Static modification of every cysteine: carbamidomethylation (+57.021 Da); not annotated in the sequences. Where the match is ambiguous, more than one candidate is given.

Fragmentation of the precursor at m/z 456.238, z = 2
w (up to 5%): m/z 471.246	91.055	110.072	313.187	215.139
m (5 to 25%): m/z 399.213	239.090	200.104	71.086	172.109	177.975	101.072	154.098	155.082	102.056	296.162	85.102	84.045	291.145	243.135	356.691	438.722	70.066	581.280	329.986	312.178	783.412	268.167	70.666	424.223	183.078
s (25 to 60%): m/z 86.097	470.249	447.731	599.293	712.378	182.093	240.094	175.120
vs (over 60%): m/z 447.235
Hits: {"QALEASHR": 0.99}
Molecular formula: C37H62N14O13
Theoretical neutral mass: 910.4621 Da
Backbone bonds with an ion: 7 of 7
Fragment annotation: imm E-H2O (84.045), imm L/I (86.097), a1 (101.072), imm E (102.056), imm H (110.072), a2 (172.109), y1 (175.120), b2-H2O (182.093), b2-NH3 (183.078), b2 (200.104), int LE-CO (215.139), int LE (243.135), y5-H2O++ (291.145), b3-NH3 (296.162), y2 (312.178), b3 (313.187), y6++ (356.691), y3 (399.213), b4-H2O (424.223), prec-H2O++ (447.235), prec-NH3++ (447.731), y4 (470.249), y5-H2O (581.280), y5 (599.293), y6 (712.378), y7 (783.412)

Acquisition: enzyme=trypsin. The peptides were measured on Q Exactive.